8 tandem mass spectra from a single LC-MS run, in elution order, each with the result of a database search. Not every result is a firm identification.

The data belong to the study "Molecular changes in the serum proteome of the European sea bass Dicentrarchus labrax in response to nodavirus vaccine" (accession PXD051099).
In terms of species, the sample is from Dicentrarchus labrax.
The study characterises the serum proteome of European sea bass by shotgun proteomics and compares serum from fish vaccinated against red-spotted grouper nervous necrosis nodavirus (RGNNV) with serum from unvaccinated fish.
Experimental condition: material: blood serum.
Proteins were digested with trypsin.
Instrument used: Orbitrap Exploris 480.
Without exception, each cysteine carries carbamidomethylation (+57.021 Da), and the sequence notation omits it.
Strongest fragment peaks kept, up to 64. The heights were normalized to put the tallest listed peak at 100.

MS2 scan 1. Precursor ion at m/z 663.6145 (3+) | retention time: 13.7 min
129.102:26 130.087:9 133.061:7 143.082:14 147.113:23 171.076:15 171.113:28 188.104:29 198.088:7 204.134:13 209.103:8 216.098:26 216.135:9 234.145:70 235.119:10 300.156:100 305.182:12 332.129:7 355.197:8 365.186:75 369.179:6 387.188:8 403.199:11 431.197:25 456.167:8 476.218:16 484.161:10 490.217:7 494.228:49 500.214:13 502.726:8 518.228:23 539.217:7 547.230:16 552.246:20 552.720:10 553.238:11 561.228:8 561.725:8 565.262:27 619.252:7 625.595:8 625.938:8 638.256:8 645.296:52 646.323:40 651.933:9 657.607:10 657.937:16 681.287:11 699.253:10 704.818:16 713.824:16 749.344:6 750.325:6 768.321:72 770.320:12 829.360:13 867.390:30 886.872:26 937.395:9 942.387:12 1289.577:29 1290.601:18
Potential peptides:
  NTDCAHPTSHVSESCTGK selected as M+1 [99%]
Interpreted peaks:
129.102 26 y1-H2O
130.087 9 y1-NH3
133.061 7 ?
143.082 14 ?
147.113 23 y1
171.076 15 ?
171.113 28 ?
188.104 29 a2
198.088 7 b2-H2O
204.134 13 y2
209.103 8 ?
216.098 26 b2
216.135 9 ?
234.145 70 ?
235.119 10 ?
300.156 100 ?
305.182 12 y3
332.129 7 ?
355.197 8 ?
365.186 75 ?
369.179 6 ?
387.188 8 ?
403.199 11 ?
431.197 25 ?
456.167 8 ?
476.218 16 ?
484.161 10 internal-DCAH
490.217 7 ?
494.228 49 ?
500.214 13 ?
502.726 8 y9^2
518.228 23 ?
539.217 7 ?
547.230 16 ?
552.246 20 y5
552.720 10 ?
553.238 11 y15^3
561.228 8 b10^2
561.725 8 b10^2 isotope
565.262 27 ?
619.252 7 ?
625.595 8 ?
625.938 8 ?
638.256 8 ?
645.296 52 y12^2
646.323 40 ?
651.933 9 ?
657.607 10 precursor-NH3^3
657.937 16 precursor-NH3^3 isotope
681.287 11 y6
699.253 10 b6
704.818 16 y13-H2O^2
713.824 16 y13^2
749.344 6 y14^2
750.325 6 ?
768.321 72 y7
770.320 12 ?
829.360 13 y15^2
867.390 30 y8
886.872 26 y16^2
937.395 9 y17^2
942.387 12 ?
1289.577 29 y12
1290.601 18 ?

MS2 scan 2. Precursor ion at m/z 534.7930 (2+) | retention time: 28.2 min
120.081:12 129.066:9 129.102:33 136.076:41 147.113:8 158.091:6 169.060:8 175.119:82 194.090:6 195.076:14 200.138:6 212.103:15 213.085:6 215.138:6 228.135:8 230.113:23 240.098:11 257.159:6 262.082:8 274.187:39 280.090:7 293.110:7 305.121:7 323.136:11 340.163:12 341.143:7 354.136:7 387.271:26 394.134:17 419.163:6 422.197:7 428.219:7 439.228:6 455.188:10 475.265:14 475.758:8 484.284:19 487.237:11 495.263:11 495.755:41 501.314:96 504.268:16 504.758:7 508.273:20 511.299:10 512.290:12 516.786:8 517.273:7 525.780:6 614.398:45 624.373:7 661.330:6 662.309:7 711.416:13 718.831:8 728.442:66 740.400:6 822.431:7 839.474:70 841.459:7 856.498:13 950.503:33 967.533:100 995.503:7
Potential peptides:
  TQQ[Ammonia-loss]NINIVR [60%]
  TQ[Ammonia-loss]QNINIVR [10%]
Interpreted peaks, taking the likeliest candidate:
120.081 12 ?
129.066 9 ?
129.102 33 ?
136.076 41 ?
147.113 8 ?
158.091 6 y1-NH3
169.060 8 ?
175.119 82 y1
194.090 6 ?
195.076 14 ?
200.138 6 internal-NI-CO
212.103 15 b2-H2O
213.085 6 b2-NH3
215.138 6 ?
228.135 8 internal-NI
230.113 23 b2
240.098 11 internal-QQ[Ammonia-loss]
257.159 6 y2-NH3
262.082 8 ?
274.187 39 y2
280.090 7 ?
293.110 7 ?
305.121 7 ?
323.136 11 b3-H2O
340.163 12 ?
341.143 7 b3
354.136 7 ?
387.271 26 y3
394.134 17 ?
419.163 6 ?
422.197 7 ?
428.219 7 ?
439.228 6 ?
455.188 10 b4
475.265 14 ?
475.758 8 y8-NH3^2
484.284 19 y4-NH3
487.237 11 ?
495.263 11 ?
495.755 41 ?
501.314 96 y4
504.268 16 ?
504.758 7 ?
508.273 20 ?
511.299 10 ?
512.290 12 ?
516.786 8 ?
517.273 7 ?
525.780 6 ?
614.398 45 y5
624.373 7 ?
661.330 6 ?
662.309 7 ?
711.416 13 y6-NH3
718.831 8 ?
728.442 66 y6
740.400 6 ?
822.431 7 ?
839.474 70 y7
841.459 7 ?
856.498 13 ?
950.503 33 y8-NH3
967.533 100 y8
995.503 7 ?

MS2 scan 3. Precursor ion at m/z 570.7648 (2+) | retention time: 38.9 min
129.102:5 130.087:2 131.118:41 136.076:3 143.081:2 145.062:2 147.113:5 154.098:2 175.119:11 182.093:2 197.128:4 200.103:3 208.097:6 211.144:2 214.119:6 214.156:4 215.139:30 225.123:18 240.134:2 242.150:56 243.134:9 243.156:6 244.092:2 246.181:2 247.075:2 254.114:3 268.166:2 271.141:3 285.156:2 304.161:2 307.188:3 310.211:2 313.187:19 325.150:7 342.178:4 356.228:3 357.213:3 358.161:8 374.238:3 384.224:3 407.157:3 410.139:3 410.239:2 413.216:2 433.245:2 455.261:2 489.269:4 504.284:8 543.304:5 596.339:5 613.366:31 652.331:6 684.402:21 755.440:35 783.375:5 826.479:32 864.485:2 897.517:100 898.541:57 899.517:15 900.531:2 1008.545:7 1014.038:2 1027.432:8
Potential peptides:
  LEDMYN[Deamidated]QVK [98%]
Interpreted peaks:
129.102 5 y1-H2O
130.087 2 y1-NH3
131.118 41 ?
136.076 3 imm. Y
143.081 2 ?
145.062 2 ?
147.113 5 y1
154.098 2 ?
175.119 11 ?
182.093 2 ?
197.128 4 ?
200.103 3 ?
208.097 6 ?
211.144 2 ?
214.119 6 ?
214.156 4 ?
215.139 30 a2
225.123 18 b2-H2O
240.134 2 ?
242.150 56 ?
243.134 9 b2
243.156 6 ?
244.092 2 ?
246.181 2 y2
247.075 2 ?
254.114 3 ?
268.166 2 ?
271.141 3 ?
285.156 2 ?
304.161 2 ?
307.188 3 ?
310.211 2 ?
313.187 19 ?
325.150 7 ?
342.178 4 ?
356.228 3 y3-H2O
357.213 3 y3-NH3
358.161 8 b3
374.238 3 y3
384.224 3 ?
407.157 3 ?
410.139 3 ?
410.239 2 ?
413.216 2 ?
433.245 2 ?
455.261 2 ?
489.269 4 y4
504.284 8 ?
543.304 5 ?
596.339 5 ?
613.366 31 ?
652.331 6 y5
684.402 21 ?
755.440 35 ?
783.375 5 y6
826.479 32 ?
864.485 2 ?
897.517 100 ?
898.541 57 ?
899.517 15 ?
900.531 2 ?
1008.545 7 ?
1014.038 2 ?
1027.432 8 y8

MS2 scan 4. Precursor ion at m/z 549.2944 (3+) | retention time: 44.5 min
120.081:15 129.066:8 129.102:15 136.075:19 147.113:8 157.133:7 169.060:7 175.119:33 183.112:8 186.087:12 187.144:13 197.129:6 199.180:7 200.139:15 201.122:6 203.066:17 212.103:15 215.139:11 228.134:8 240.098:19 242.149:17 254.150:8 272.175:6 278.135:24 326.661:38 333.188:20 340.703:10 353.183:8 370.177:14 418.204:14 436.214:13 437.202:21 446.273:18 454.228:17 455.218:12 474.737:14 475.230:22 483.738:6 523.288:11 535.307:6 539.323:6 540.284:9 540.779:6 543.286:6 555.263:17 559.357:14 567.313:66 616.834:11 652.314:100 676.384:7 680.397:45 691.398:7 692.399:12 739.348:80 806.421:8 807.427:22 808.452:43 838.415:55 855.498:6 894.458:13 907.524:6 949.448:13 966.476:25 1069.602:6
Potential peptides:
  QELT[Dehydrated]LIQVSPHNER [55%]
  QE[Dehydrated]LTLIQVSPHNER [35%]
Interpreted peaks, taking the likeliest candidate:
120.081 15 ?
129.066 8 ?
129.102 15 ?
136.075 19 ?
147.113 8 ?
157.133 7 ?
169.060 7 ?
175.119 33 y1
183.112 8 ?
186.087 12 ?
187.144 13 ?
197.129 6 internal-LT[Dehydrated]
199.180 7 ?
200.139 15 internal-QV-CO
201.122 6 ?
203.066 17 ?
212.103 15 ?
215.139 11 ?
228.134 8 internal-QV
240.098 19 b2-H2O
242.149 17 internal-IQ
254.150 8 ?
272.175 6 ?
278.135 24 y4^2
326.661 38 y5^2
333.188 20 ?
340.703 10 ?
353.183 8 b3-H2O
370.177 14 y6^2
418.204 14 y3
436.214 13 b4-H2O
437.202 21 b4-NH3
446.273 18 ?
454.228 17 b4
455.218 12 ?
474.737 14 y8-H2O^2
475.230 22 y8-NH3^2
483.738 6 y8^2
523.288 11 ?
535.307 6 ?
539.323 6 ?
540.284 9 y9^2
540.779 6 ?
543.286 6 precursor-H2O^3
555.263 17 y4
559.357 14 ?
567.313 66 b5
616.834 11 ?
652.314 100 y5
676.384 7 ?
680.397 45 b6
691.398 7 ?
692.399 12 ?
739.348 80 y6
806.421 8 ?
807.427 22 ?
808.452 43 b7
838.415 55 y7
855.498 6 ?
894.458 13 ?
907.524 6 b8
949.448 13 y8-NH3
966.476 25 y8
1069.602 6 ?

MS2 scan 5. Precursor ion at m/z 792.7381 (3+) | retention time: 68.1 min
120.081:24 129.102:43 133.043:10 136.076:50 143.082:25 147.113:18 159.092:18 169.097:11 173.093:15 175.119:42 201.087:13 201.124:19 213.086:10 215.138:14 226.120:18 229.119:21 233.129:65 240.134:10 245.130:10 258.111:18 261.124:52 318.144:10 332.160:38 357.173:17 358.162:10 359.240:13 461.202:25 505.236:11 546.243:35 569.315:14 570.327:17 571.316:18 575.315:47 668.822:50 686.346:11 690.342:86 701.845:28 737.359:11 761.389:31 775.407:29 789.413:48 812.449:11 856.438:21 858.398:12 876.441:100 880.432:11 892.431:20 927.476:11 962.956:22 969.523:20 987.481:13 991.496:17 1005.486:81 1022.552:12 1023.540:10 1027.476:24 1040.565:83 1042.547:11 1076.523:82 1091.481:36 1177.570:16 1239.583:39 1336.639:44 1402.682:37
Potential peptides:
  VEQLKQ[Deamidated]ELAPYAESVDSEALR [50%]
  VEQ[Deamidated]LKQELAPYAESVDSEALR [50%]
Interpreted peaks, taking the likeliest candidate:
120.081 24 ?
129.102 43 ?
133.043 10 ?
136.076 50 imm. Y
143.082 25 ?
147.113 18 ?
159.092 18 ?
169.097 11 internal-AP
173.093 15 internal-AE-CO
175.119 42 y1
201.087 13 internal-AE
201.124 19 a2
213.086 10 ?
215.138 14 ?
226.120 18 ?
229.119 21 b2
233.129 65 internal-PY-CO
240.134 10 ?
245.130 10 ?
258.111 18 internal-EQ
261.124 52 internal-PY
318.144 10 ?
332.160 38 internal-APY
357.173 17 ?
358.162 10 ?
359.240 13 y3
461.202 25 internal-PYAE
505.236 11 ?
546.243 35 ?
569.315 14 b10^2
570.327 17 ?
571.316 18 ?
575.315 47 y5
668.822 50 y12^2
686.346 11 ?
690.342 86 y6
701.845 28 ?
737.359 11 ?
761.389 31 ?
775.407 29 ?
789.413 48 y7
812.449 11 ?
856.438 21 b7
858.398 12 ?
876.441 100 y8
880.432 11 ?
892.431 20 ?
927.476 11 ?
962.956 22 ?
969.523 20 b8
987.481 13 y9-H2O
991.496 17 ?
1005.486 81 y9
1022.552 12 b9-H2O
1023.540 10 b9-NH3
1027.476 24 ?
1040.565 83 b9
1042.547 11 ?
1076.523 82 y10
1091.481 36 ?
1177.570 16 ?
1239.583 39 y11
1336.639 44 y12
1402.682 37 ?

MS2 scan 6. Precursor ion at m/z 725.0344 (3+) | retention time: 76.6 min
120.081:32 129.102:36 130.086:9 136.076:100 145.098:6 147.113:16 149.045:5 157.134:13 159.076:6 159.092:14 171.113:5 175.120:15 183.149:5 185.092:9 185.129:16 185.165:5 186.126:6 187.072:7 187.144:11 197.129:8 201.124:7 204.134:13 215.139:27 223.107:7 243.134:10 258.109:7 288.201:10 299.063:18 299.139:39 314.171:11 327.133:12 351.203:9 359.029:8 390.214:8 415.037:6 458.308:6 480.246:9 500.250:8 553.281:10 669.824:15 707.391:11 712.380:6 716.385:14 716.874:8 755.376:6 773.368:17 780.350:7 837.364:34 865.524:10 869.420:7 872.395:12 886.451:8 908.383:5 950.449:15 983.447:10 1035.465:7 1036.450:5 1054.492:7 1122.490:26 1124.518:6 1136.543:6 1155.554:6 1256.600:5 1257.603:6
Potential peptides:
  ELATTSVTLTTANNFQEFGK selected as M+1 [99%]
Interpreted peaks:
120.081 32 imm. F
129.102 36 y1-H2O
130.086 9 y1-NH3
136.076 100 ?
145.098 6 ?
147.113 16 y1
149.045 5 ?
157.134 13 ?
159.076 6 ?
159.092 14 ?
171.113 5 ?
175.120 15 ?
183.149 5 ?
185.092 9 ?
185.129 16 ?
185.165 5 ?
186.126 6 y2-H2O
187.072 7 ?
187.144 11 ?
197.129 8 ?
201.124 7 ?
204.134 13 y2
215.139 27 a2
223.107 7 ?
243.134 10 b2
258.109 7 ?
288.201 10 ?
299.063 18 ?
299.139 39 ?
314.171 11 b3
327.133 12 ?
351.203 9 y3
359.029 8 ?
390.214 8 ?
415.037 6 ?
458.308 6 ?
480.246 9 y4
500.250 8 ?
553.281 10 ?
669.824 15 ?
707.391 11 ?
712.380 6 ?
716.385 14 ?
716.874 8 ?
755.376 6 y6
773.368 17 ?
780.350 7 ?
837.364 34 ?
865.524 10 ?
869.420 7 y7
872.395 12 ?
886.451 8 ?
908.383 5 ?
950.449 15 ?
983.447 10 y8
1035.465 7 ?
1036.450 5 ?
1054.492 7 y9
1122.490 26 ?
1124.518 6 ?
1136.543 6 ?
1155.554 6 y10
1256.600 5 y11
1257.603 6 y11 isotope

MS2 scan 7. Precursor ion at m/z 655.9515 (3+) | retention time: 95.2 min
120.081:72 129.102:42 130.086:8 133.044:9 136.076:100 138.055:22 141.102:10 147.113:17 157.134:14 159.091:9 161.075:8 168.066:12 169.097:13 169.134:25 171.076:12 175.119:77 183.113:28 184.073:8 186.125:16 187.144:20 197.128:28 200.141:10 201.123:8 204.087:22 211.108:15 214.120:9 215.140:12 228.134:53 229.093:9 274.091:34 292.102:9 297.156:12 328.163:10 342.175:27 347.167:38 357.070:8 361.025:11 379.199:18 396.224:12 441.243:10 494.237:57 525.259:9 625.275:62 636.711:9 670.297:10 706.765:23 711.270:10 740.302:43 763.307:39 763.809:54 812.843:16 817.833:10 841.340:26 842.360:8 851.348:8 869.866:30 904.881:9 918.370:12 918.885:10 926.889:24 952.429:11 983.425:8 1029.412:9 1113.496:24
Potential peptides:
  LNNVLTEMGMTDMFGDR and a sodium ion in place of a proton (+21.982 Da), position not fixed by the fragments [90%]
Interpreted peaks:
120.081 72 imm. F
129.102 42 ?
130.086 8 ?
133.044 9 ?
136.076 100 ?
138.055 22 ?
141.102 10 ?
147.113 17 ?
157.134 14 ?
159.091 9 ?
161.075 8 ?
168.066 12 ?
169.097 13 ?
169.134 25 ?
171.076 12 ?
175.119 77 y1
183.113 28 ?
184.073 8 ?
186.125 16 internal-NV-CO
187.144 20 internal-LT-CO
197.128 28 internal-LT-H2O
200.141 10 a2
201.123 8 ?
204.087 22 ?
211.108 15 b2-NH3
214.120 9 internal-NV
215.140 12 internal-LT
228.134 53 b2
229.093 9 internal-NN
274.091 34 ?
292.102 9 ?
297.156 12 ?
328.163 10 internal-NNV
342.175 27 b3
347.167 38 y3
357.070 8 ?
361.025 11 ?
379.199 18 ?
396.224 12 ?
441.243 10 b4
494.237 57 y4
525.259 9 ?
625.275 62 y5
636.711 9 ?
670.297 10 ?
706.765 23 y12^2
711.270 10 ?
740.302 43 y6
763.307 39 y13^2
763.809 54 y13^2 isotope
812.843 16 y14^2
817.833 10 ?
841.340 26 ?
842.360 8 ?
851.348 8 ?
869.866 30 y15^2
904.881 9 ?
918.370 12 y16-NH3^2
918.885 10 ?
926.889 24 y16^2
952.429 11 ?
983.425 8 precursor^2
1029.412 9 y9
1113.496 24 ?

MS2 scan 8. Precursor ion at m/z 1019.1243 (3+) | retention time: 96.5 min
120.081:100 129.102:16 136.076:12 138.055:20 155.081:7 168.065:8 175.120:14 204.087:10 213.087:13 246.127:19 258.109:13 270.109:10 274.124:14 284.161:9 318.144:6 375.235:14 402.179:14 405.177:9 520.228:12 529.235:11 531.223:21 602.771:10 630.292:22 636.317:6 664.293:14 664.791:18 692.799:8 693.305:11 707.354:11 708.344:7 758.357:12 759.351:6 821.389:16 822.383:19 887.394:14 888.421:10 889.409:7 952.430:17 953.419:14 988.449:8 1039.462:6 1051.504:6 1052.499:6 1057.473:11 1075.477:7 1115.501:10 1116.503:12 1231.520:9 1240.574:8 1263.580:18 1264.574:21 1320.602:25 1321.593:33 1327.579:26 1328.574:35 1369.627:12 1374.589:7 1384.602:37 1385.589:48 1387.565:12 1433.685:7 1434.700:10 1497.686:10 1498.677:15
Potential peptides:
  CLQEVGAETSFSTFLGPDYMN[Deamidated]AM[Oxidation]NSLR [90%]
Interpreted peaks:
120.081 100 imm. F
129.102 16 ?
136.076 12 imm. Y
138.055 20 ?
155.081 7 internal-GP
168.065 8 ?
175.120 14 y1
204.087 10 ?
213.087 13 internal-PD
246.127 19 a2
258.109 13 internal-QE
270.109 10 internal-GPD
274.124 14 b2
284.161 9 ?
318.144 6 ?
375.235 14 y3
402.179 14 b3
405.177 9 ?
520.228 12 ?
529.235 11 ?
531.223 21 b4
602.771 10 ?
630.292 22 b5
636.317 6 y5
664.293 14 ?
664.791 18 y11^2
692.799 8 ?
693.305 11 y12^2
707.354 11 y6
708.344 7 ?
758.357 12 b7
759.351 6 ?
821.389 16 ?
822.383 19 y7
887.394 14 b8
888.421 10 ?
889.409 7 ?
952.430 17 ?
953.419 14 y8
988.449 8 b9
1039.462 6 ?
1051.504 6 ?
1052.499 6 ?
1057.473 11 b10-H2O
1075.477 7 b10
1115.501 10 ?
1116.503 12 y9
1231.520 9 y10
1240.574 8 ?
1263.580 18 ?
1264.574 21 y11-CH4SO
1320.602 25 ?
1321.593 33 y12-CH4SO
1327.579 26 y24^2
1328.574 35 y11
1369.627 12 ?
1374.589 7 ?
1384.602 37 ?
1385.589 48 y12
1387.565 12 ?
1433.685 7 ?
1434.700 10 ?
1497.686 10 ?
1498.677 15 y13